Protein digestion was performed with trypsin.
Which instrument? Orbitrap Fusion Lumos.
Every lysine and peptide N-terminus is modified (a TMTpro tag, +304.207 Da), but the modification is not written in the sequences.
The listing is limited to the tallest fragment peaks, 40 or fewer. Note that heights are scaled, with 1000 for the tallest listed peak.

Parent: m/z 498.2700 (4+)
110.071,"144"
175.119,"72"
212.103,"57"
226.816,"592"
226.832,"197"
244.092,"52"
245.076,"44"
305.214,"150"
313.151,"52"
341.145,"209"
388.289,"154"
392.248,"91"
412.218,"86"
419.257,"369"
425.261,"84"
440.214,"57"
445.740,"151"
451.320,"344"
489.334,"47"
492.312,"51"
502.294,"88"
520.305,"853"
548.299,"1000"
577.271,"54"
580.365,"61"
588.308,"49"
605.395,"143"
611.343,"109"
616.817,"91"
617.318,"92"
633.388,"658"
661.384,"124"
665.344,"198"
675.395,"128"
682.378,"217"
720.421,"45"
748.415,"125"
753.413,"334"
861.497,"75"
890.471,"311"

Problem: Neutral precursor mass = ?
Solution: The neutral mass is 1989.051 Da, from (m/z − 1.00728) × 4.

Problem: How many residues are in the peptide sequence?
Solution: 15 residues.

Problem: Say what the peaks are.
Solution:
175.119  y1 +R
425.261  y3 +HL
611.343  y4 +W
682.378  y5 +A
753.413  y6 +A
890.471  y7 +H
445.740  y7^2
588.308  y10^2 +GEV
616.817  y11^2 +G
665.344  y12^2 +P
419.257  b1 +N
548.299  b2 +E
661.384  b3 +L
520.305  a2
633.388  a3
212.103  PGG internal
244.092  GGE internal
341.145  PGGE internal
440.214  PGGEV internal
577.271  PGGEVH internal
110.071  immonium H
305.214  cleaved tag
617.318  y11^2 M+1

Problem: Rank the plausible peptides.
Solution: NELPGGEVHAAWHLR
Reliability: near certain, 99%

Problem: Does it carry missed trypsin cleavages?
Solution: Count: 0.

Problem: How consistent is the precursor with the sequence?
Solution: The calculated m/z comes out at 498.2699, for an error of +0.2 ppm.

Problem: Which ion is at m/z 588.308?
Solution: The ion y10^2 gives the peak at m/z 588.308; it corresponds to the last 10 residues (GEVHAAWHLR), charge 2+.